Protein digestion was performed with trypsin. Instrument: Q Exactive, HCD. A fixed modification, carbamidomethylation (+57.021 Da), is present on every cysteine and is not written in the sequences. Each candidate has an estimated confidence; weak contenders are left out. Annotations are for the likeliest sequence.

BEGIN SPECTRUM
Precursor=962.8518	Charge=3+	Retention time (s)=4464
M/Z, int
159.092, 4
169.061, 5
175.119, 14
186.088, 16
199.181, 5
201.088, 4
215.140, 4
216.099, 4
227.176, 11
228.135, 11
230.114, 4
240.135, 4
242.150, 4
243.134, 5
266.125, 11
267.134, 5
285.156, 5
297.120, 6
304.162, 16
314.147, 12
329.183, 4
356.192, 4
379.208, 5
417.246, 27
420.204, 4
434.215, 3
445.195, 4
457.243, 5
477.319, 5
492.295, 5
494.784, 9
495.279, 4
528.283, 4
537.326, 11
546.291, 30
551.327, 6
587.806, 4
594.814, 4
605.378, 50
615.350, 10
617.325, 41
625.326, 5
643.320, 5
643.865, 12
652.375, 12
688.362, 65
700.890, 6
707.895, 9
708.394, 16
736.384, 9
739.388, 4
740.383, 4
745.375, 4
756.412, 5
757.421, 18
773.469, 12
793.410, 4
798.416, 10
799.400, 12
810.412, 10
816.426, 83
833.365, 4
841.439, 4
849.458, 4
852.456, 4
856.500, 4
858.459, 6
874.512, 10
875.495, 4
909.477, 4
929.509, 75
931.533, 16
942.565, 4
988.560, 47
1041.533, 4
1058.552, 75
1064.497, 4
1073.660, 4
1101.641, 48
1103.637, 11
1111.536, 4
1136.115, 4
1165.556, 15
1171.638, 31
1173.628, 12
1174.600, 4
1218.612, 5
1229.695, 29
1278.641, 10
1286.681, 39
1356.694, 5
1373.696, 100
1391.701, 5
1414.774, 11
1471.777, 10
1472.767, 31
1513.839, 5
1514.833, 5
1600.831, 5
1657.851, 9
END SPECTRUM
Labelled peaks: 175.119 y1, 304.162 y2, 417.246 y3, 546.291 y4, 617.325 y5, 688.362 y6, 816.426 y7, 929.509 y8, 1058.552 y9, 1171.638 y10, 1286.681 y11, 1373.696 y12, 1472.767 y13, 1600.831 y14, 1657.851 y15, 227.176 b2, 477.319 b4, 605.378 b5, 773.469 b7, 874.512 b8, 931.533 b9, 988.560 b10, 494.784 b10^2, 1101.641 b11, 551.327 b11^2, 1229.695 b12, 615.350 b12^2, 643.865 b13^2, 1414.774 b14, 707.895 b14^2, 1513.839 b15, 757.421 b15^2, 858.459 b17^2, 528.283 y4-H2O, 798.416 y7-H2O, 799.400 y7-NH3, 1041.533 y9-NH3, 856.500 b8-H2O, 849.458 b17-H2O^2, 199.181 a2, 186.088 int(QG), 201.088 int(AE), 215.140 int(LE-CO), 216.099 int(TGG), 228.135 int(QV), 230.114 int(ATG), 242.150 int(IQ), 243.134 int(LE), 266.125 int(HQ), 285.156 int(GQV), 314.147 int(QGQ), 329.183 int(TGGI), 356.192 int(GGIQ), 379.208 int(IHQ), 434.215 int(HQPA), 445.195 int(SDLE), 492.295 int(LIHQ), 1514.833 b15 M+1
Likeliest peptide: ILIHQPATGGIQGQVSDLEIQAAEIER
Match probability: 99%
PTMs: none; Elemental formula: C125H208N36O42; Share of listed intensity explained: 81%; Observed mass: 2885.534 Da